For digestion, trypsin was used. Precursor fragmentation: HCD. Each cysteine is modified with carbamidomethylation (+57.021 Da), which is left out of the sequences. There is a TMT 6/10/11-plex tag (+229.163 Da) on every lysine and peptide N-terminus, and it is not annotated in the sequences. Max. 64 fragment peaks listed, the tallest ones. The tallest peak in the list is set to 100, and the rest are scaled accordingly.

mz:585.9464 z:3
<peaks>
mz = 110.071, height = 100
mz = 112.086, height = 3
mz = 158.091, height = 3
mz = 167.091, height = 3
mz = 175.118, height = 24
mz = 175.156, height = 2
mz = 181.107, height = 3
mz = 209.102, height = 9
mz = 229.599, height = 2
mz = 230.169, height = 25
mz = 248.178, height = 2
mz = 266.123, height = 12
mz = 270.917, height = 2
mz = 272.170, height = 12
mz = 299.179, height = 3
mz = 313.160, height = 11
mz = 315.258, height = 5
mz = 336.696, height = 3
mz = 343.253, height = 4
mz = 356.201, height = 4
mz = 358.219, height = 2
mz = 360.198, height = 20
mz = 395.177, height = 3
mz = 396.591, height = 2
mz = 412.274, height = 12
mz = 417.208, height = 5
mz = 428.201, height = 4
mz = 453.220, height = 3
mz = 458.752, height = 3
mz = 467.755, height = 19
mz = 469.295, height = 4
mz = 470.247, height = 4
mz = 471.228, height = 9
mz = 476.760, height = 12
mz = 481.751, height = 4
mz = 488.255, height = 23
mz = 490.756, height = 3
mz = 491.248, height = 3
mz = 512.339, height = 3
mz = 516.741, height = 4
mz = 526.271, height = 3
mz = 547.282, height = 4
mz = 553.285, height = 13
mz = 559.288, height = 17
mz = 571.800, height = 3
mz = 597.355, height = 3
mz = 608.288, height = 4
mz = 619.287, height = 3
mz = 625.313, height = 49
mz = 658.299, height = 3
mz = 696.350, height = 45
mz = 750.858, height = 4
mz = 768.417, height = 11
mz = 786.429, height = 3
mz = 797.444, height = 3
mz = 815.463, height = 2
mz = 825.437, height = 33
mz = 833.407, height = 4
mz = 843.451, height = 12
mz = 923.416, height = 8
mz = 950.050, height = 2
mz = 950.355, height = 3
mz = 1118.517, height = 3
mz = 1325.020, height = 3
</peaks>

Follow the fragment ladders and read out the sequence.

Converting the precursor at m/z 585.9464 (3+) to neutral mass gives 1754.817 Da.

y series, C-terminal residue first, counted from water plus a proton (19.018):
y1 175.118: +156.100 = R
y3 360.198: +185.080 = a mass that would fit A + N, or G + Q
y4 488.255: +128.057 = Q
y5 625.313: +137.058 = H
y6 696.350: +71.037 = A
y7 833.407: +137.057 = H
y 1118.517: +285.110 = an unassigned stretch
From the end of the y ladder to the whole peptide (MH+): 637.31 = an unassigned stretch

b series, reading in from the N-terminus, initial value a proton (1.007):
b1 343.253: +342.246 = L/I with the terminal +229.16
b 923.416: +580.163 = an unassigned stretch

Given the precursor mass, the b ion at 343.253 and the y ion at 1118.517 break bonds that are 295.06 apart: an unassigned stretch

Together the steps give L[gap 295.06][gap 285.110]HAHQ[gap 185.080]R, with each open stretch written as its mass. I and L are not distinguished.

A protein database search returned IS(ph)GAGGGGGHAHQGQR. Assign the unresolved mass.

S(ph)GA accounts for the 295.06 gap (calc. 295.057).
GGGGG accounts for the 285.110 gap (calc. 285.107).
GQ accounts for the 185.080 gap (calc. 185.080).
Its calculated mass is 1754.816 Da, and the precursor gives 1754.817.

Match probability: 0.99
Annotation: 110.071: Imm-H | 112.086: Imm-R-NH3 | 158.091: y1-NH3 | 175.118: y1 | 181.107: int(HA-CO) | 209.102: int(HA) | 230.169: whole tag | 266.123: int(HQ) | 313.160: y5(2+) | 315.258: a1 | 343.253: b1 | 360.198: y3 | 412.274: b2-H3PO4 | 417.208: y7(2+) | 469.295: b3-H3PO4 | 470.247: y4-H2O | 471.228: y4-NH3 | 481.751: b10-H3PO4(2+) | 488.255: y4 | 553.285: parent-H3PO4(3+) | 597.355: b5-H3PO4 | 608.288: y5-NH3 | 625.313: y5 | 658.299: y15-H3PO4(2+) | 696.350: y6 | 768.417: b8-H3PO4 | 825.437: b9-H3PO4 | 833.407: y7 | 923.416: b9 | 1118.517: y12